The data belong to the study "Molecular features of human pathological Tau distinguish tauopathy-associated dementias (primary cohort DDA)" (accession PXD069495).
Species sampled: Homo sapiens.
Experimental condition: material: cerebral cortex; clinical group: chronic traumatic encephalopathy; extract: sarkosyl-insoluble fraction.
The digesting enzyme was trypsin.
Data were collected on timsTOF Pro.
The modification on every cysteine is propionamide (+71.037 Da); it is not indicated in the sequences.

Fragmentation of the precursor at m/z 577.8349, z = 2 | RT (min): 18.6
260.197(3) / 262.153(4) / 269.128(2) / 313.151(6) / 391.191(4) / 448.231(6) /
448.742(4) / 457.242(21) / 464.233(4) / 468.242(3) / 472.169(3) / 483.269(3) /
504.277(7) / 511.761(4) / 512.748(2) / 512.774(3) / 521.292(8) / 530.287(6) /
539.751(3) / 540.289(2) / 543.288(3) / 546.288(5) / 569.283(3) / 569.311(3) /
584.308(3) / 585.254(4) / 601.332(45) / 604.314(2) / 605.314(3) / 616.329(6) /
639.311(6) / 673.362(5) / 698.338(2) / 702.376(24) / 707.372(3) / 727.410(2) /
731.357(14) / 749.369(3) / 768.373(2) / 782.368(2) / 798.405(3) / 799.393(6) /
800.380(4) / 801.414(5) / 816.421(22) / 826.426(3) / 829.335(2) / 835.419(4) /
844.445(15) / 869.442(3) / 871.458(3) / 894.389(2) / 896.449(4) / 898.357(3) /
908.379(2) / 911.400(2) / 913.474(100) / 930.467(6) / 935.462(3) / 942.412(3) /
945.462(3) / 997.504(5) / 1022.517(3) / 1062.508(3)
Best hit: LKPNTPLESR
Reliability: near certain, 99%
Formula: C50H87N15O16
Theoretical neutral mass: 1153.6455 Da
Share of listed intensity explained: 60%
Organism: Homo sapiens
Specificity: one end was not made by the enzyme
Peak annotations: 913.474: y8; 601.332: y5; 702.376: y6; 816.421: y7; 457.242: y8 2+; 521.292: y9 2+; 504.277: y4; 313.151: int. PNT; 799.393: y7-NH3; 448.231: y8-H2O 2+; 896.449: y8-NH3; 391.191: y3; 262.153: y2; 512.774: y9-NH3 2+; 584.308: y5-NH3; 798.405: y7-H2O; 569.311: p-NH3 2+